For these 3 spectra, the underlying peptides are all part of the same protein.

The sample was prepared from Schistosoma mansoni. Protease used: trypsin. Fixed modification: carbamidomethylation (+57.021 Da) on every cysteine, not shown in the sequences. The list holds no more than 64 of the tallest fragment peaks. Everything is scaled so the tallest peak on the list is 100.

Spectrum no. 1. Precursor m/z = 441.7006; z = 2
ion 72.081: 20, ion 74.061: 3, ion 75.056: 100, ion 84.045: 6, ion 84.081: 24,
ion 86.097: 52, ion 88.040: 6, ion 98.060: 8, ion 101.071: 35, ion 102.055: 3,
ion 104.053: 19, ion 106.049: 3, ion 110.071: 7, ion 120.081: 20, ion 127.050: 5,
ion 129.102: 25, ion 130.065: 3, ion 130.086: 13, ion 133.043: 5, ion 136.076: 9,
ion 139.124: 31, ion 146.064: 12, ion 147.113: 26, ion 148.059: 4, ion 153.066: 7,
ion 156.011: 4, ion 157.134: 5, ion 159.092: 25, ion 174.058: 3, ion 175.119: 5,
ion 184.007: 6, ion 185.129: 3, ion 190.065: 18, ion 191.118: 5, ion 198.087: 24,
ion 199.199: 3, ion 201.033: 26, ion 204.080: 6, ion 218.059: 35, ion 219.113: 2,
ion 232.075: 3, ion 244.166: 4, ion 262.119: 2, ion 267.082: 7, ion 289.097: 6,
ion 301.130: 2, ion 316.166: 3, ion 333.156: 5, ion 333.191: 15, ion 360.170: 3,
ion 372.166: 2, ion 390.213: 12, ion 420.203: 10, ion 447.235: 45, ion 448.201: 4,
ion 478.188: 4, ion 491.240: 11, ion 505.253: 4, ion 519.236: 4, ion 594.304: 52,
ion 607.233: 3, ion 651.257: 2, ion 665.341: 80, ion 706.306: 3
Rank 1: GCAFGGWK
Confidence: very high, 99%
Fragment assignments:
84.081	immonium K-17
120.081	immonium F
129.102	y1-18
130.086	y1-17
133.043	immonium C(cam)
147.113	y1
159.092	immonium W
190.065	a2
218.059	b2
262.119	internal FGG
289.097	b3
301.130	internal GGW
316.166	y2-17
333.156	internal AFGG
333.191	y2
390.213	y3
447.235	y4
448.201	internal FGGW
594.304	y5
665.341	y6

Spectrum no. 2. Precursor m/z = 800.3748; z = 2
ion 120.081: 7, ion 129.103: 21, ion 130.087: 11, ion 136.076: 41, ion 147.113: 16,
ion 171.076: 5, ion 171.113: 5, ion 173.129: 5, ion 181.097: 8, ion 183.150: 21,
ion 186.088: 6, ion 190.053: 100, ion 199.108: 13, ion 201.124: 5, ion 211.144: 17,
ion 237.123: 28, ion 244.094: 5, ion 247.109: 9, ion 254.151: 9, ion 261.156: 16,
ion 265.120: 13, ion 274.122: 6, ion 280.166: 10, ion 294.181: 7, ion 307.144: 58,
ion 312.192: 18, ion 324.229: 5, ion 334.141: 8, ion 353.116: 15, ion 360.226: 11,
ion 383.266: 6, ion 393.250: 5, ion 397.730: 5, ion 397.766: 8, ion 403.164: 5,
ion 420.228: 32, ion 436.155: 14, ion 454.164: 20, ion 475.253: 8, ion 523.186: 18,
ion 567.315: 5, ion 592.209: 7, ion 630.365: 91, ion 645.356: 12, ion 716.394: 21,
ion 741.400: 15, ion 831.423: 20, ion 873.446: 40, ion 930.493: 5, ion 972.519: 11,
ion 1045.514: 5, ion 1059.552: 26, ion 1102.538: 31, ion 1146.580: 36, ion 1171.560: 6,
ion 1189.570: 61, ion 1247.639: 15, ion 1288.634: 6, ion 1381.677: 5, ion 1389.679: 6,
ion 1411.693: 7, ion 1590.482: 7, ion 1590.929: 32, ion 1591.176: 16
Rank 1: [Acetyl]-M[Oxidation]YTSSVNEPIICK
Confidence: very high, 99%
Fragment assignments:
129.103	y1-18
130.087	y1-17
136.076	immonium Y
147.113	y1
190.053	b1
237.123	internal YT-28
244.094	internal NE
247.109	internal YT-18
265.120	internal YT
274.122	internal IC
307.144	y2
324.229	internal PII
353.116	b2
420.228	y3
436.155	b3-18
454.164	b3
523.186	b4-18
630.365	y5
741.400	y6-18
873.446	y7
972.519	y8
1059.552	y9
1146.580	y10
1247.639	y11
Probably mixed in: LPTVSGDVDAGLDVGGK [z=2] - b2 211.144, y3 261.156, b3 312.192, y4 360.226, y5 475.253, y7 645.356, y8 716.394, y9 831.423, y10 930.493, y11 1045.514, y12 1102.538, y13 1189.570, y14 1288.634, y15 1389.679

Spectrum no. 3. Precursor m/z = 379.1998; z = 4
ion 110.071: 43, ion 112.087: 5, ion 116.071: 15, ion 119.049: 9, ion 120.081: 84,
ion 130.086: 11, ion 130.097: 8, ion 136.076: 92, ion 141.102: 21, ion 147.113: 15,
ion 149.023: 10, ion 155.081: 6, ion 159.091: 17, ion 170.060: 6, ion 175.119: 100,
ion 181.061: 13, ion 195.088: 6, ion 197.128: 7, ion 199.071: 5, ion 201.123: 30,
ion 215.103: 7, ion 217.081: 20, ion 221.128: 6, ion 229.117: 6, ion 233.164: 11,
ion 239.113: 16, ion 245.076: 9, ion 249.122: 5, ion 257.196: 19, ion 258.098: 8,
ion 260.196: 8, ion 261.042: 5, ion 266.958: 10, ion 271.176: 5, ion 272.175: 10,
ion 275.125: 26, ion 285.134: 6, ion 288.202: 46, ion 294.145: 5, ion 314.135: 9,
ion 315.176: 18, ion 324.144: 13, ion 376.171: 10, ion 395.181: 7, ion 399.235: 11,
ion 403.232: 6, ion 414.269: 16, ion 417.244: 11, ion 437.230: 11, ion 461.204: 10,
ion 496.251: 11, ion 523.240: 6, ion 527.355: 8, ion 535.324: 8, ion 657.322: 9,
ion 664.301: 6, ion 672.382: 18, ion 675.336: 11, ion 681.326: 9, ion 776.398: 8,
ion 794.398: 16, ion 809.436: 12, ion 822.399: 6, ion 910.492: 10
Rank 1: VDEFITHHFQLK
Confidence: very high, 99%
Fragment assignments:
110.071	immonium H
120.081	immonium F
130.086	y1-17
147.113	y1
215.103	b2
260.196	y2
376.171	internal THH
523.240	internal THHF
535.324	y4
672.382	y5
675.336	b11-18^2+
809.436	y6
910.492	y7

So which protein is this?
S-(hydroxymethyl)glutathione dehydrogenase (G4VR32).

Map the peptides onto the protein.
MYTSSVNEPIICK (1-13), GCAFGGWK (320-327), VDEFITHHFQLK (346-357).

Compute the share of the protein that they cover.
Coverage 9% (33/381 residues).